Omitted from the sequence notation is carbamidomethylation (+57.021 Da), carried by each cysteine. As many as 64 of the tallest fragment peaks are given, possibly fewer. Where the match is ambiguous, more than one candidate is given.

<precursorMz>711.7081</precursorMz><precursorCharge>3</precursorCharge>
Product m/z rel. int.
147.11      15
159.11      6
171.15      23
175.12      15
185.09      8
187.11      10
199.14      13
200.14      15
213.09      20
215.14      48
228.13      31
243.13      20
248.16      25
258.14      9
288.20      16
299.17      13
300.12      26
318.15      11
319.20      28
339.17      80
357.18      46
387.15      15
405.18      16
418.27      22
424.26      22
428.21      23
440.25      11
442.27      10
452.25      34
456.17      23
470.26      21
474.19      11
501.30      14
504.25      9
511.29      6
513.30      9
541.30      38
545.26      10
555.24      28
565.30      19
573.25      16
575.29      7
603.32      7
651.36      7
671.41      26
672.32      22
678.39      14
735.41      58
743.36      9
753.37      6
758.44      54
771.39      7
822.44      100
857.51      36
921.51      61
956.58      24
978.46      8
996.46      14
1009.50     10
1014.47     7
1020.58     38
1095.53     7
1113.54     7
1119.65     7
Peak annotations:
147.11 y1
159.11 internal SV-CO
171.15 internal VV-CO
185.09 internal PD-CO
187.11 internal SV
199.14 internal VV
200.14 internal IN-CO
213.09 internal PD
215.14 a2
228.13 internal IN
243.13 b2
248.16 y2
258.14 internal SGL
299.17 internal NLA
300.12 internal PDS
318.15 internal GLM[Oxidation]
319.20 y3
339.17 b3-H2O
357.18 b3
387.15 internal PDSS
405.18 internal SGLM[Oxidation]
418.27 y4
442.27 a4
452.25 b4-H2O
470.26 b4
474.19 internal PDSSS
501.30 y5-CH4SO
513.30 a5
541.30 b5
565.30 y5
573.25 internal PDSSSV
671.41 y7-CH4SO
678.39 y6
735.41 y7
758.44 y8-CH4SO
822.44 y8
857.51 y9-CH4SO
921.51 y9
956.58 y10-CH4SO
996.46 b10-H2O
1014.47 b10
1020.58 y10
1095.53 b11-H2O
1113.54 b11
1119.65 y11
Proposed peptides:
* EINLAPDSSSVVVSGLM[Oxidation]VATK - 0.99
Molecular formula: C91H157N23O33S; Calculated monoisotopic mass: 2132.1035 Da; Bonds covered: 15 of 20; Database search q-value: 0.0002

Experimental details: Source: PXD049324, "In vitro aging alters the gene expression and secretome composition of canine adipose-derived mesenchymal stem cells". This sample is of Canis lupus familiaris origin. The sample: strain: adipose-derived mesenchymal stem cells; material: secretome (conditioned culture medium); health: healthy donor; medium: serum-free DMEM low glucose, 48 h; extract: TCA/deoxycholate protein precipitation, trypsin digest. Digestion enzyme: trypsin. The instrument in this experiment was Q Exactive Plus.